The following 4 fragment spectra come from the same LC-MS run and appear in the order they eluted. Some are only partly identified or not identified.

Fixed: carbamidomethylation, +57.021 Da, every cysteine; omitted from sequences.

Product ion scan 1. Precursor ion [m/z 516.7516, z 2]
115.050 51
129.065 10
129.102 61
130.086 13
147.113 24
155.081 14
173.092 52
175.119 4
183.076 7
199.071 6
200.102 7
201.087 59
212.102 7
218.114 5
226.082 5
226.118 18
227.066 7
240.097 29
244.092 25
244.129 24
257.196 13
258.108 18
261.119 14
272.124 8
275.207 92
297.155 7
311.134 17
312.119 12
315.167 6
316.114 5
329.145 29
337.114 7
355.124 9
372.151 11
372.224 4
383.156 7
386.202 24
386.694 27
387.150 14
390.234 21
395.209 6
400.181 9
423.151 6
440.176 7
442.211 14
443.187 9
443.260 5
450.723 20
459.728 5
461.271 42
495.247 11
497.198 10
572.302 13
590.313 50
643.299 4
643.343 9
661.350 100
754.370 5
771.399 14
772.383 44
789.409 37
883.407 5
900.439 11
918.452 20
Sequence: [Carbamyl]-AEQAEADKK
Chance of being right: 99%
Next best: none found
Intensity explained: 85%
Marked peaks:
y1: 147.113
y2: 275.207
y3: 390.234
y4: 461.271
y5: 590.313
y6: 661.350
y7: 789.409
y7++: 395.209
y8: 918.452
y8++: 459.728
b1: 115.050
b2: 244.092
b3: 372.151
b4: 443.187
y1-H2O: 129.102
y1-NH3: 130.086
y2-H2O: 257.196
y3-H2O: 372.224
y4-H2O: 443.260
y5-H2O: 572.302
y6-H2O: 643.343
y7-H2O: 771.399
y7-NH3: 772.383
y7-H2O++: 386.202
y7-NH3++: 386.694
y8-H2O: 900.439
y8-H2O++: 450.723
b2-H2O: 226.082
b3-NH3: 355.124
internal-AE-CO: 173.092
internal-AE-H2O: 183.076
internal-QA: 200.102
internal-AE: 201.087
internal-EQ-H2O: 240.097
internal-DK: 244.129
internal-EQ: 258.108
internal-AEA: 272.124
internal-EQA-H2O: 311.134
internal-ADK: 315.167
internal-EAD: 316.114
internal-EQA: 329.145
internal-AEAD: 387.150
internal-QAEA: 400.181

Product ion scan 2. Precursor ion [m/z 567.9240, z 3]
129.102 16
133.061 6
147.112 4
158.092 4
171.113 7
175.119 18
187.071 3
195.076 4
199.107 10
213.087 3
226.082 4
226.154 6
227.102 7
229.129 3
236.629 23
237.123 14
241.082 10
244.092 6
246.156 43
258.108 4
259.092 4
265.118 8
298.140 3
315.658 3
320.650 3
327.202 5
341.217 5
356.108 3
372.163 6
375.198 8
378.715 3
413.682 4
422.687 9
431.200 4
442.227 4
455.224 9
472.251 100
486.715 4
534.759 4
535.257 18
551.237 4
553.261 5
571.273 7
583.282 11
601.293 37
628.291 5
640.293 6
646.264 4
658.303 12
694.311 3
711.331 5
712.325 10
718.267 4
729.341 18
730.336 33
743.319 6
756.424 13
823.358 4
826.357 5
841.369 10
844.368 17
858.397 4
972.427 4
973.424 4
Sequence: TPKDESAN[Deamidated]QEEPEAR
Chance of being right: 99%
Next best: none found
Intensity explained: 77%; From protein: Vasodilator-stimulated phosphoprotein (VASP, P50552)
Marked peaks:
y1: 175.119
y2: 246.156
y3: 375.198
y4: 472.251
y4++: 236.629
y5: 601.293
y6: 730.336
y7: 858.397
y8: 973.424
b2: 199.107
b3: 327.202
b4: 442.227
b5: 571.273
b6: 658.303
b7: 729.341
b8: 844.368
b8++: 422.687
b9: 972.427
b9++: 486.715
b10++: 551.237
y1-NH3: 158.092
y2-NH3: 229.129
y4-NH3: 455.224
y5-H2O: 583.282
y7-NH3: 841.369
y13-H2O++: 743.319
b5-H2O: 553.261
b6-H2O: 640.293
b6-H2O++: 320.650
b7-H2O: 711.331
b8-H2O: 826.357
b8-H2O++: 413.682
a2: 171.113
internal-AN[Deamidated]: 187.071
internal-PK: 226.154
internal-EP: 227.102
internal-EE-H2O: 241.082
internal-N[Deamidated]Q: 244.092
internal-QE: 258.108
internal-EE: 259.092
internal-PEA: 298.140
internal-PKDESA: 628.291

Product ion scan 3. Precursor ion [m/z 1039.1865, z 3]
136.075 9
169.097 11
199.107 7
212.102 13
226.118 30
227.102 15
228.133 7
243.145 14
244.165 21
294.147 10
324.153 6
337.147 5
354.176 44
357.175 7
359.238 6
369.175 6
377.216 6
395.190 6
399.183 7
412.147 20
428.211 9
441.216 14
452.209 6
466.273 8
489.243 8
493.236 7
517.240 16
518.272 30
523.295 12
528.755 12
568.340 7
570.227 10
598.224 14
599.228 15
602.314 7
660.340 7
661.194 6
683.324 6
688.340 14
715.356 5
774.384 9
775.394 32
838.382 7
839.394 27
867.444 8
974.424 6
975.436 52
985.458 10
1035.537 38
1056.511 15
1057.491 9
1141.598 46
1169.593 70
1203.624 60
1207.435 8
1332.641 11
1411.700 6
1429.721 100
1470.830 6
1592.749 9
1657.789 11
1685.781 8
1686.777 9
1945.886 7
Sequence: SFREPAPAEALPQQYPEPAPAALCGPPPR isolated at M+1
Chance of being right: 90%
Next best: none found
Intensity explained: 62%; From protein: Interferon regulatory factor 2-binding protein 1 (IRF2BP1, Q8IU81)
Marked peaks:
y4: 466.273
y5: 523.295
y6: 683.324
y8: 867.444
y10: 1035.537
y10++: 518.272
y12: 1203.624
y12++: 602.314
y14: 1429.721
y14++: 715.356
b6: 688.340
b9: 985.458
b9++: 493.236
b10: 1056.511
b10++: 528.755
b11: 1169.593
y14-H2O: 1411.700
b8-NH3: 839.394
a6: 660.340
a11: 1141.598
internal-PA: 169.097
internal-EP-CO: 199.107
internal-PQ: 226.118
internal-EP: 227.102
internal-PEP: 324.153
internal-PQQ: 354.176
internal-APAE: 369.175
internal-EPAP: 395.190
internal-PQQY: 517.240
Y immonium: 136.075

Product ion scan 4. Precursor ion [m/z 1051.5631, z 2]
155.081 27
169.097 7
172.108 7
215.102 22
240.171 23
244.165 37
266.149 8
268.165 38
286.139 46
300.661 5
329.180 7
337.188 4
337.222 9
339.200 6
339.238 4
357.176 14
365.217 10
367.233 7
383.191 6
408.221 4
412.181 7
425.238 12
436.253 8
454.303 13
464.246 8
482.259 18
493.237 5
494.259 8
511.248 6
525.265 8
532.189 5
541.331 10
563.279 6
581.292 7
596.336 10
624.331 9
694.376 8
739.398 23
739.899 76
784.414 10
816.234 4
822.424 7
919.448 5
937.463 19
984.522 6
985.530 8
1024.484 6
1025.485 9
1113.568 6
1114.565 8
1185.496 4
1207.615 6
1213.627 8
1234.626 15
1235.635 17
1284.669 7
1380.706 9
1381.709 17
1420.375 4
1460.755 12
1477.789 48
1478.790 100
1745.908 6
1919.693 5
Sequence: VDAAPGIPPAVESIQDSPLPK isolated at M+1
Chance of being right: 80%
Next best: VDAAPGIPPAVESIQ[Deamidated]DSPLPK (confidence 10%)
The 1 Da shift has two readings: isotope or deamidation.
From protein: Tubulin-specific chaperone C (TBCC, Q15814)
Marked peaks for the first candidate:
y2: 244.165
y4: 454.303
y5: 541.331
y7: 784.414
y9: 984.522
y10: 1113.568
y14: 1477.789
y14++: 739.398
b2: 215.102
b3: 286.139
b4: 357.176
b6: 511.248
b7: 624.331
y3-H2O: 339.238
y14-NH3: 1460.755
b6-H2O: 493.237
a4: 329.180
a7: 596.336
internal-PPA: 266.149
internal-PGI: 268.165
internal-APGI: 339.200
internal-PGIP: 365.217
internal-PPAVE: 494.259
internal-PPAVES: 581.292
y14++ 13C: 739.899
y9 13C: 985.530
y10 13C: 1114.565
y14 13C: 1478.790

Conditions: The biological source of the sample is Homo sapiens. The enzyme used for digestion was trypsin. Spectra were acquired by HCD fragmentation.